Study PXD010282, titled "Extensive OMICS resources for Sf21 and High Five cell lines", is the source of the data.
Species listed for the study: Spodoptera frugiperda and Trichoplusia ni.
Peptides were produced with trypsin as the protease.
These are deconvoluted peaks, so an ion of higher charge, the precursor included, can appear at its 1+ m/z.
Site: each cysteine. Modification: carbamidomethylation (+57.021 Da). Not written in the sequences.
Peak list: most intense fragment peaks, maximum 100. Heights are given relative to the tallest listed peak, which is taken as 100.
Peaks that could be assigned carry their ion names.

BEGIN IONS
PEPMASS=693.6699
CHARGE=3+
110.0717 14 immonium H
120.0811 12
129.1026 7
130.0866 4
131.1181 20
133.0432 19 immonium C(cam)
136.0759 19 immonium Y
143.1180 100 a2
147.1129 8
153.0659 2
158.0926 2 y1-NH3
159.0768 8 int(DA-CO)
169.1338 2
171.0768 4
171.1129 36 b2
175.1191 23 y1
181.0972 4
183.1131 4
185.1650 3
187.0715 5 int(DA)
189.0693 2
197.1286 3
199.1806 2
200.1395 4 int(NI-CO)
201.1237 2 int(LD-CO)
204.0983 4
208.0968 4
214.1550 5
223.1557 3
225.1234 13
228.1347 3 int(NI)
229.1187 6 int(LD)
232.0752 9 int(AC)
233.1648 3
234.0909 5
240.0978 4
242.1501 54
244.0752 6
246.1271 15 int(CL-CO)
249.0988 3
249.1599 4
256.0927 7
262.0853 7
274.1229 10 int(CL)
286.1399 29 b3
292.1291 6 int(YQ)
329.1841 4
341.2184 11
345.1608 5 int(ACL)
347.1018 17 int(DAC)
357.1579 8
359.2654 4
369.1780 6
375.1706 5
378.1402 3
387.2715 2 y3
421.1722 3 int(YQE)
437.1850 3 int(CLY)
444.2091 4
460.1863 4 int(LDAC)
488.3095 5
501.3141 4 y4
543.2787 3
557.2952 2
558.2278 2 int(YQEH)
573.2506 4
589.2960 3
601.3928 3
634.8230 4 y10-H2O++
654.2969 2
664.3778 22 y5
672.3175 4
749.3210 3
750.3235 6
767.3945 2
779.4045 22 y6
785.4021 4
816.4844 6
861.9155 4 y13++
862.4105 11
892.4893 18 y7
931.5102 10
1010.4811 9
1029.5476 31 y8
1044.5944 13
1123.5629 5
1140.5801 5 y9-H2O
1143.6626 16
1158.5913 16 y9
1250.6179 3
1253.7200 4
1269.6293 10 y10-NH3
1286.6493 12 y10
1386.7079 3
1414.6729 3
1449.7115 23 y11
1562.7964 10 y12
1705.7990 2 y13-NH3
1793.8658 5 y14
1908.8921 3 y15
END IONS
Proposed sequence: GLDACLYQEHIDYNIVR
Match probability: 0.99
Alternative assignments: nothing close
Formula: C91H139N25O29S; Monoisotopic mass: 2077.9891 Da; Error: -0.6 ppm; Intensity explained: 59%; Bonds covered: 14 of 16; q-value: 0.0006; Neutral mass: 2077.988 Da